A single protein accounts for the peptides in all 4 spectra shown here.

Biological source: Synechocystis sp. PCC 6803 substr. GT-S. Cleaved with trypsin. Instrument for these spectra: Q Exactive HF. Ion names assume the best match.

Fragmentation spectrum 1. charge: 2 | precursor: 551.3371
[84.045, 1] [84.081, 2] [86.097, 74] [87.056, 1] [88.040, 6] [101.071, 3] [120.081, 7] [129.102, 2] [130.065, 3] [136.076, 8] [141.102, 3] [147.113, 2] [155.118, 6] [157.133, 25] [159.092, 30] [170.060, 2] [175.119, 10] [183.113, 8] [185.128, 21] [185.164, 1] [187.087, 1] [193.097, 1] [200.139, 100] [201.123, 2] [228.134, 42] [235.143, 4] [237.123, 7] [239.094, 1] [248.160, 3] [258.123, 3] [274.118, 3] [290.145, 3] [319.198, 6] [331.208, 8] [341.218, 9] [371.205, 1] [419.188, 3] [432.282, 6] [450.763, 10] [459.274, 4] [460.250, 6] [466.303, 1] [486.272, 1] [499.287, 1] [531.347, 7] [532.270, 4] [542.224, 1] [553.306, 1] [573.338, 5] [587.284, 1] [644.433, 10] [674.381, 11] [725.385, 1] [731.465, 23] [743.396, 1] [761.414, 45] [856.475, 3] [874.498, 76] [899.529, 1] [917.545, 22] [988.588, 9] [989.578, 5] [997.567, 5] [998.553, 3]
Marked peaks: Imm-K-NH3 (84.081), Imm-L/I (86.097), y(1)-H2O (129.102), y(1) (147.113), a(2) (157.133), Imm-W (159.092), b(2) (185.128), y(2) (248.160), y(3) (319.198), b(3) (371.205), y(4) (432.282), y(8)-NH3++ (450.763), y(8)++ (459.274), internal-WSIV (486.272), y(5) (531.347), y(6) (644.433), y(7) (731.465), y(8)-H2O (899.529), y(8) (917.545), y(9) (988.588)
Candidate peptides: {"IAWSIVIATK": 0.99}
Apparently also in the isolation window: NILSTLEGVR, 2+, precursor 551.32. Ions: y(1) (175.119), b(2) (228.134), y(3) (331.208), b(3) (341.218), y(4) (460.250), y(5) (573.338), y(6) (674.381), y(7) (761.414), y(8) (874.498)

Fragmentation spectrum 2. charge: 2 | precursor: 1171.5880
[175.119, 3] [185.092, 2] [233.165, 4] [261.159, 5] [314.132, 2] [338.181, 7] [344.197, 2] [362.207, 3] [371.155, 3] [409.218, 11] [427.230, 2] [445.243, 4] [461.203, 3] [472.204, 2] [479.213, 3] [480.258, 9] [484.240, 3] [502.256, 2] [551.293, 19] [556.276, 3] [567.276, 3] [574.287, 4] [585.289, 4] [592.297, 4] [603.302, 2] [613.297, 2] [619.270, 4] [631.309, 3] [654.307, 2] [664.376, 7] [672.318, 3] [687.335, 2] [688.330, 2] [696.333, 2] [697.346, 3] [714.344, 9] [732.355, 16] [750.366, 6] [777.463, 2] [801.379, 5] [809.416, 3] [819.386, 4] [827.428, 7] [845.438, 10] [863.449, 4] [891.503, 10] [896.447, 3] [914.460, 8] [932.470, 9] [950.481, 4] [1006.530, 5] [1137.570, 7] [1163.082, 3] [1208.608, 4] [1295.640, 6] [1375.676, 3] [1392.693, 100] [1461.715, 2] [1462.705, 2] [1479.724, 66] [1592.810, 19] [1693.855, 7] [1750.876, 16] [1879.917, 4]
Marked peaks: y(1) (175.119), internal-SP (185.092), a(2) (233.165), b(2) (261.159), y(2) (338.181), b(3)-H2O (344.197), b(3) (362.207), y(3) (409.218), b(4)-H2O (445.243), internal-FTTE (479.213), y(4) (480.258), y(5) (551.293), b(5)-H2O (574.287), b(5) (592.297), b(6)-H2O (631.309), y(6) (664.376), y(13)-NH3++ (688.330), b(7)-H2O (732.355), b(7) (750.366), y(7) (777.463), b(8)-H2O (845.438), b(8) (863.449), y(8) (891.503), b(9)-H2O (932.470), b(9) (950.481), y(9) (1006.530), y(10) (1137.570), prec-NH3++ (1163.082), y(11) (1208.608), y(12) (1295.640), y(13)-NH3 (1375.676), y(13) (1392.693), y(14)-H2O (1461.715), y(14)-NH3 (1462.705), y(14) (1479.724), y(15) (1592.810), y(16) (1693.855), y(17) (1750.876), y(18) (1879.917)
Candidate peptides: {"IFTTEGTLSPSAMDNLIAAAYR": 0.99}

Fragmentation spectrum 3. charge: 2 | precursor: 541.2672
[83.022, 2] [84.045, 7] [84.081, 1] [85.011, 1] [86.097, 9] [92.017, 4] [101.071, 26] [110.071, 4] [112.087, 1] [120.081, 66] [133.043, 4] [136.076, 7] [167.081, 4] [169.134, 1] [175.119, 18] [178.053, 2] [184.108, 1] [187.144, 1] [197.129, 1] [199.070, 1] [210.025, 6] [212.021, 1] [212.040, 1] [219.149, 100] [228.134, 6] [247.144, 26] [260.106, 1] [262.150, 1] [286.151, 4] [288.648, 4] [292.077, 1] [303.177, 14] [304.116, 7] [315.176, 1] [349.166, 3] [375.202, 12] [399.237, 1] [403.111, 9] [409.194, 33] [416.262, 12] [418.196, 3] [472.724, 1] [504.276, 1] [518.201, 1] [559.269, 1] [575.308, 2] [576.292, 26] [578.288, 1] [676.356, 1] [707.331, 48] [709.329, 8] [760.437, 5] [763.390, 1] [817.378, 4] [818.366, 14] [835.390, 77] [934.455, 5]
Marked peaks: Imm-Q-NH3 (84.045), Imm-L/I (86.097), Imm-Q (101.071), Imm-R-NH3 (112.087), Imm-F (120.081), Imm-C(cam) (133.043), y(1) (175.119), a(2) (219.149), internal-VQ (228.134), b(2) (247.144), internal-QM (260.106), y(2)-NH3 (286.151), y(4)++ (288.648), internal-MC[+57.0215] (292.077), y(2) (303.177), b(3) (375.202), y(3)-NH3 (399.237), y(3) (416.262), y(6)++ (418.196), y(4)-NH3 (559.269), y(4) (576.292), y(5) (707.331), y(6)-NH3 (818.366), y(6) (835.390), y(7) (934.455)
Candidate peptides: {"FVQMC[+57.0215]IQR": 0.99}

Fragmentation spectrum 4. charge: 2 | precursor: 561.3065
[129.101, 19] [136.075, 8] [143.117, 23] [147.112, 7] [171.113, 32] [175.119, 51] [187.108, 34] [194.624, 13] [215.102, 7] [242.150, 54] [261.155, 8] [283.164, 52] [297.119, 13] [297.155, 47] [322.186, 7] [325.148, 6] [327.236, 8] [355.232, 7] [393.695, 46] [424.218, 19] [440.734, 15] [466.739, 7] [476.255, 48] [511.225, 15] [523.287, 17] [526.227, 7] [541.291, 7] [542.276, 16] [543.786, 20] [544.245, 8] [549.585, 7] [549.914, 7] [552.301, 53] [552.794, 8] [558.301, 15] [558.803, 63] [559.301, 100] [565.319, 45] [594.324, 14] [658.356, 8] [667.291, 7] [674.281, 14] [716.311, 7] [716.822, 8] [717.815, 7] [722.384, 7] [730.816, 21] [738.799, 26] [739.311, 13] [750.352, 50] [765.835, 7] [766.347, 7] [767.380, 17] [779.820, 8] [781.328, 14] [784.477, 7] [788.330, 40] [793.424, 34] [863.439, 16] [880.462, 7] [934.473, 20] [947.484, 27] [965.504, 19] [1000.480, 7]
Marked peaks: a(2) (143.117), b(2) (171.113), y(1) (175.119), b(3) (242.150), a(4) (327.236), b(4) (355.232), y(7)++ (440.734), y(8)++ (476.255), prec-H2O++ (552.301), prec-NH3++ (552.794), y(4) (565.319), y(6)-NH3 (750.352), y(6) (767.380), y(7)-NH3 (863.439), y(7) (880.462), y(8)-NH3 (934.473), b(9) (947.484)
Candidate peptides: {"GLALSDSFRR": 0.99}

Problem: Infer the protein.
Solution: Photosystem I-associated linker protein CpcL (cpcL, P74625).

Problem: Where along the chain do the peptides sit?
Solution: IFTTEGTLSPSAMDNLIAAAYR (30-51), GLALSDSFRR (85-94), FVQMCIQR (105-112), IAWSIVIATK (125-134).

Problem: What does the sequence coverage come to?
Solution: Sequence coverage: 50/249 residues, 20%.